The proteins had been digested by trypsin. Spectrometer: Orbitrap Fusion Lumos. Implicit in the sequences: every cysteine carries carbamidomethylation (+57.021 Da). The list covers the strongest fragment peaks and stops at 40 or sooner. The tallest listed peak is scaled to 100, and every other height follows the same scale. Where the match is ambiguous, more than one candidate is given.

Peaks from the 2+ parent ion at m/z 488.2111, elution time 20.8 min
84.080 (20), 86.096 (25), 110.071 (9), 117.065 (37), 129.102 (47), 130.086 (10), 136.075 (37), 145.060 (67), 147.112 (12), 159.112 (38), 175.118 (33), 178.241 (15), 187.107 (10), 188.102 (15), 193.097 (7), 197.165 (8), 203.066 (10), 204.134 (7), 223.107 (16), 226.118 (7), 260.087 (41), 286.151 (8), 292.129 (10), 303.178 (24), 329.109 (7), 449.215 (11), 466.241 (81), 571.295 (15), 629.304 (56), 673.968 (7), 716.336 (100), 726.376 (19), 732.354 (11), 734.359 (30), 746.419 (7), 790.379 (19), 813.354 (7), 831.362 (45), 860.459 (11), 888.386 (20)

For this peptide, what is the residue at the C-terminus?
Residue: arginine (R).

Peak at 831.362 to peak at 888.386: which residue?
That is a gap of 57.024, so it matches glycine (G) (residue mass 57.021).

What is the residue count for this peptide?
Residues: 8.

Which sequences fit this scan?
1) SGDSYYQR (confident, 99%)

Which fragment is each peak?
716.336 y5; 466.241 y3; 145.060 b2; 629.304 y4; 831.362 y6; 260.087 b3; 136.075 Y immonium; 117.065 a2; 175.118 y1; 303.178 y2; 888.386 y7; 449.215 y3-NH3; 292.129 int. YQ; 203.066 int. DS; 286.151 y2-NH3; 329.109 b4-H2O; 813.354 y6-H2O

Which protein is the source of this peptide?
Fibronectin type-III domain-containing protein (CUB97_04805, A0A2M8M8V0), residues 296 to 303; it is shared, with other genes numbering 11.